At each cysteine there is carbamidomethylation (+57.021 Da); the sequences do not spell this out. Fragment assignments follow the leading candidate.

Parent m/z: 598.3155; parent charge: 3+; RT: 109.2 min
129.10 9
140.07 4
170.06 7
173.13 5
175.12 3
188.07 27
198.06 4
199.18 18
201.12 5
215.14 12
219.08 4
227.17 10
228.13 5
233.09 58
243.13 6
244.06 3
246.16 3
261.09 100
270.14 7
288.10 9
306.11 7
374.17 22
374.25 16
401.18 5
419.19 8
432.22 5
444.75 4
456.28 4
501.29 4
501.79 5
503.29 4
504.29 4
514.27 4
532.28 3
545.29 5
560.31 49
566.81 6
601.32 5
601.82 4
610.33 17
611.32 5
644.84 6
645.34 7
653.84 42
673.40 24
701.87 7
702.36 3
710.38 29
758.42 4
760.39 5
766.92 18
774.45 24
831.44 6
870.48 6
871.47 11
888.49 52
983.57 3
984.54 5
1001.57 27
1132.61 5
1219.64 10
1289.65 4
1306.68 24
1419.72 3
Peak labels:
374.25  y(3)
503.29  y(4)
560.31  y(5)
673.40  y(6)
774.45  y(7)
888.49  y(8)
444.75  y(8)++
1001.57  y(9)
501.29  y(9)++
1132.61  y(10)
566.81  y(10)++
1219.64  y(11)
610.33  y(11)++
1306.68  y(12)
653.84  y(12)++
710.38  y(13)++
766.92  y(14)++
831.44  y(15)++
261.09  b(2)
374.17  b(3)
129.10  y(1)-H2O
870.48  y(8)-H2O
871.47  y(8)-NH3
983.57  y(9)-H2O
984.54  y(9)-NH3
601.32  y(11)-H2O++
601.82  y(11)-NH3++
1289.65  y(12)-NH3
644.84  y(12)-H2O++
645.34  y(12)-NH3++
701.87  y(13)-NH3++
758.42  y(14)-NH3++
233.09  a(2)
173.13  int LS-CO
199.18  int IL-CO
201.12  int LS
215.14  int TL
219.08  int SM
227.17  int IL
228.13  int LN
243.13  int EI
288.10  int SSM-H2O
306.11  int SSM
419.19  int LSSM
501.79  y(9)++ isotope
Peptide call: MEILSSMLNTLGEARK
Match confidence: 99%
Not ruled out: n/a
Formula: C75H133N21O25S2
Calculated monoisotopic mass: 1791.9223 Da
Error: +1.3 ppm
Explained intensity: 87%
Protein match: Polyribonucleotide nucleotidyltransferase (pnp, A0ABM5LWP3)
Location: 532-547
Organism: Bacillus atrophaeus
Precursor neutral mass: 1791.925 Da
Order not fixed by the main ion series: A14-K16

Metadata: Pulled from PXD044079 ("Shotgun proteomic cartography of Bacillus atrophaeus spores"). The sample is from Bacillus atrophaeus ATCC 9372. Sample conditions: strain: ATCC 9372; material: spores; extract: SDS-PAGE single band, trypsin digest. Proteins were digested with trypsin. MS instrument: Q Exactive HF.